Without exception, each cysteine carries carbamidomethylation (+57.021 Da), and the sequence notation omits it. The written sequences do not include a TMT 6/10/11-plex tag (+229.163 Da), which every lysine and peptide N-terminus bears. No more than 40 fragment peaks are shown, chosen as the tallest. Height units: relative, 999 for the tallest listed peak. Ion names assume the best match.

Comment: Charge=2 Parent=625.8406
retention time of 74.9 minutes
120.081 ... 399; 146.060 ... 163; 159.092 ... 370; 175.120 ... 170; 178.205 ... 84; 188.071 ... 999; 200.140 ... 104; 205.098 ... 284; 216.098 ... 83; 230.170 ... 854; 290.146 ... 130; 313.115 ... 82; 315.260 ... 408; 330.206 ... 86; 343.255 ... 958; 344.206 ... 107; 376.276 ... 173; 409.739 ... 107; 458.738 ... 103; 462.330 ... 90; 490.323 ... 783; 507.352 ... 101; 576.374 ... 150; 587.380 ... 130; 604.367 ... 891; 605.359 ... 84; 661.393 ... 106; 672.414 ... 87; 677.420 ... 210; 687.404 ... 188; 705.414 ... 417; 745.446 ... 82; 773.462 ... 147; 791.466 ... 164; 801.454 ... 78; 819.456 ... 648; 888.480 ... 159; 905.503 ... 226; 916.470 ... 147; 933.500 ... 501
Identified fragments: 120.081 = Imm-F, 159.092 = Imm-W, 205.098 = y1, 216.098 = int(NT), 230.170 = tag ion, 315.260 = a1, 343.255 = b1, 462.330 = a2, 490.323 = b2, 576.374 = a3, 604.367 = b3, 677.420 = a4, 687.404 = b4-H2O, 705.414 = b4, 791.466 = a5, 801.454 = b5-H2O, 819.456 = b5, 905.503 = a6, 916.470 = b6-NH3, 933.500 = b6
Candidate: IFNTNNLW
Assignment confidence: 99%
Also possible: none found
Theoretical neutral mass: 1249.6658 Da
Bonds covered: 7 of 7
Protein's organism: Mus musculus
Neutral mass: 1249.667 Da
Stretches of unproven order: none

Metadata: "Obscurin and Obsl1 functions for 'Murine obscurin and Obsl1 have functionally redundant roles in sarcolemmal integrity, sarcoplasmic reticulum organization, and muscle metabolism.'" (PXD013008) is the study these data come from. Species of origin: Mus musculus. Sample details: run type: fraction series; material: soleus muscle. Protein digestion was performed with trypsin. Instrument: LTQ Orbitrap Elite, HCD.